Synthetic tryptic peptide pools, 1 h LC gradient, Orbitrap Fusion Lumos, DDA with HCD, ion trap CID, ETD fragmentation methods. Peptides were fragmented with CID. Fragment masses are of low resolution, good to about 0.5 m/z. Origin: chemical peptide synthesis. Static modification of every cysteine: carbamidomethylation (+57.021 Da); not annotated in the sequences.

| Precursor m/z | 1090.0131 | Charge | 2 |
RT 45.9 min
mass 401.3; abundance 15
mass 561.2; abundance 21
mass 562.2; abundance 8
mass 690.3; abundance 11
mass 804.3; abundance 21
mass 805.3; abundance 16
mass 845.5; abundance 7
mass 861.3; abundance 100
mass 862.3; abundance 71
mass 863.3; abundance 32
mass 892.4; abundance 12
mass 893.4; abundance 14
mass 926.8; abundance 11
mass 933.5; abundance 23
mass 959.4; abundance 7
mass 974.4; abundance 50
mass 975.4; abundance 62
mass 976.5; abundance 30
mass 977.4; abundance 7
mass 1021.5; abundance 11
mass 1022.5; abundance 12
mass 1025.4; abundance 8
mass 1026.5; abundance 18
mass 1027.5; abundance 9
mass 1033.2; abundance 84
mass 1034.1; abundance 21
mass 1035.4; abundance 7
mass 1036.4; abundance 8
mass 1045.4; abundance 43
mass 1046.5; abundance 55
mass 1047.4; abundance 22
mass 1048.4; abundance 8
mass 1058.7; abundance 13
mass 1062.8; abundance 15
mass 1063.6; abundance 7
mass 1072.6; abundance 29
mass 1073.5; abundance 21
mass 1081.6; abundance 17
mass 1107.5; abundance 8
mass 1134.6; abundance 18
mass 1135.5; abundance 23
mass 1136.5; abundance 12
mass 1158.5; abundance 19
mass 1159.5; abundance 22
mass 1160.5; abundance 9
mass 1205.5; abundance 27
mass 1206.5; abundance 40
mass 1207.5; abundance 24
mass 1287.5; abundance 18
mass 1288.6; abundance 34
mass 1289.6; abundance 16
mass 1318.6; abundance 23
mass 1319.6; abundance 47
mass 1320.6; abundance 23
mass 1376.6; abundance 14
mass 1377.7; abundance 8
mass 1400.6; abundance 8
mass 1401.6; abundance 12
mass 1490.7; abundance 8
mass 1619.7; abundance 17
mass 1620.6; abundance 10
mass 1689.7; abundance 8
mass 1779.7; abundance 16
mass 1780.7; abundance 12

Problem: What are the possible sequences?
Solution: VEVYCQIELALGNECPER
Match probability: 99%

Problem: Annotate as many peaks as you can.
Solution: y7 at 861.3, y7 isotope at 862.3, y8 at 974.4, y9 at 1045.4, b10 at 1205.5, b11 at 1318.6, y6 at 804.3, y4 at 561.2, y10 at 1158.5, b9 at 1134.6, y11 at 1287.5, y3 at 401.3, b7 at 892.4, y5 at 690.3, b8 at 1021.5, y4 isotope at 562.2, y12 at 1400.6

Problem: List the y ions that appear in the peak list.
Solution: y3, y4, y5, y6, y7, y8, y9, y10, y11 and y12.

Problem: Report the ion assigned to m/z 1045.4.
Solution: That's y9 at m/z 1045.4, in other words the last 9 residues (ALGNECPER), charge 1+.

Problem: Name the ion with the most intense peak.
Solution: That's y7 at m/z 861.3, in other words the last 7 residues (GNECPER), charge 1+.